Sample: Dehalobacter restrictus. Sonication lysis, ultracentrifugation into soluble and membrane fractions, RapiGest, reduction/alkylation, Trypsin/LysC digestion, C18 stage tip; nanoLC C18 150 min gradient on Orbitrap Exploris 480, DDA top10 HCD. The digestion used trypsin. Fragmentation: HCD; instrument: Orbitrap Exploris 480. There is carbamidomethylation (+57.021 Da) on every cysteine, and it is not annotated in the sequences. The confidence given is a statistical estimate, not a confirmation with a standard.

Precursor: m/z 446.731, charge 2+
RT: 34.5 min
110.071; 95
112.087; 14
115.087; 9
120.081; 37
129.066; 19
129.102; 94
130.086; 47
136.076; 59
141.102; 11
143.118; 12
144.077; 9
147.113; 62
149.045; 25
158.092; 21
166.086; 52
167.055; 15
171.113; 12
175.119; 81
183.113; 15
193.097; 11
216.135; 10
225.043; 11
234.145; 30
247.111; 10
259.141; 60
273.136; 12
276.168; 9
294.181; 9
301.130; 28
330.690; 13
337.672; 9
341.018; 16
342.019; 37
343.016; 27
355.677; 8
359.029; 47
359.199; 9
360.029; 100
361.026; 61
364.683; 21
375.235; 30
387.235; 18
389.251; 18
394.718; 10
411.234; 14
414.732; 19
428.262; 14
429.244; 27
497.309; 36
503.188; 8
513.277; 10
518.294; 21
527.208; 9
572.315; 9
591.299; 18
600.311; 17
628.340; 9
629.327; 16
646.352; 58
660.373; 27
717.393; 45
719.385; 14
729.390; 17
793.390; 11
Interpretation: VM[Oxidation]QELTR, probability 99%
Mods: oxidation on M2; Molecular formula: C36H65N11O13S; Intensity explained: 22%; Bond coverage: 6 of 6; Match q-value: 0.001; Source protein: Peptide chain release factor 2 (prfB, A0A857DMP9); Organism: Dehalobacter restrictus; Neutral mass: 891.447 Da; Residues whose order the peaks leave open: none
Assignments: {"immonium R-NH3": 112.087, "y1-NH3": 158.092, "y1": 175.119, "b2-CH4SO": 183.113, "b2": 247.111, "y2-NH3": 259.141, "y2": 276.168, "y3": 389.251, "p-CH4SO^2+": 414.732, "y4": 518.294, "y5-H2O": 628.340, "y5-NH3": 629.327, "y5": 646.352, "y6-CH4SO": 729.390, "y6": 793.390}